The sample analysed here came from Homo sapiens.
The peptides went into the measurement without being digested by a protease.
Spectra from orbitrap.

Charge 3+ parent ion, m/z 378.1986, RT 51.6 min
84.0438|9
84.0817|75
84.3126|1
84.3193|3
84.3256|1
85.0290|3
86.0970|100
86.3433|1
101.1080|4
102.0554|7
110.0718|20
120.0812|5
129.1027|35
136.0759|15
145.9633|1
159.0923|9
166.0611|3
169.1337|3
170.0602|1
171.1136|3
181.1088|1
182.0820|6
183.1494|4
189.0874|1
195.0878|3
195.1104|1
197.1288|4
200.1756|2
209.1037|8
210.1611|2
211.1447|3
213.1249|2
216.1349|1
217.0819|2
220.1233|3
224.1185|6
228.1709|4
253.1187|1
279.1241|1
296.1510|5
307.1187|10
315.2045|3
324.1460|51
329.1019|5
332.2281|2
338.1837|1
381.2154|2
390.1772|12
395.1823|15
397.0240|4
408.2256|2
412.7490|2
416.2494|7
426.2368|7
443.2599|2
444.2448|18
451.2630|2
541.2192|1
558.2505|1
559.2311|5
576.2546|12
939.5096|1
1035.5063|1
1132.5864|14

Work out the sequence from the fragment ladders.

Taking the precursor at m/z 378.1986 with its charge of 3+, we get a neutral mass of 1131.574 Da.

The y-ion series, read from the C-terminus, with a start of 19.018 (water plus a proton):
y1 182.0820: +163.0642 = Y
y2 253.1187: +71.0367 = A
y3 390.1772: +137.0585 = H
y4 576.2546: +186.0774 = W
Whole peptide (MH+) minus the last y ion: 556.33 = a stretch of undetermined residues

b series, read from the N-terminus, beginning at a proton (1.007):
b2 228.1709: +227.1636 = a gap that may be K + V (this step gives no order)
b3 315.2045: +87.0336 = S
b4 444.2448: +129.0403 = E

Given the precursor mass, the b ion at 444.2448 and the y ion at 576.2546 break bonds that are 113.09 apart: L/I

Sequence with mass gaps: <gap 227.1636>SELWHAY. Any L could be I.

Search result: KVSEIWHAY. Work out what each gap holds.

227.1636 Da is KV, whose residues add up to 227.163.
Calculated mass 1131.571 Da; observed 1131.574 Da.

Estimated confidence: 99%
Peaks accounted for: y1 (182.0820) | y2 (253.1187) | y3 (390.1772) | y4 (576.2546) | b2 (228.1709) | b3 (315.2045) | b4 (444.2448) | y4-H2O (558.2505) | b2-H2O (210.1611) | b2-NH3 (211.1447) | b4-H2O (426.2368) | a1 (101.1080) | a2 (200.1756) | a4 (416.2494) | precursor (1132.5864) | int(HA-CO) (181.1088) | int(SE-CO) (189.0874) | int(HA) (209.1037) | int(SE) (217.0819) | int(WH-CO) (296.1510) | int(WH) (324.1460) | int(WHA) (395.1823) | immonium E-H2O (84.0438) | immonium K-NH3 (84.0817) | immonium L/I (86.0970) | immonium E (102.0554) | immonium H (110.0718) | immonium Y (136.0759) | immonium W (159.0923)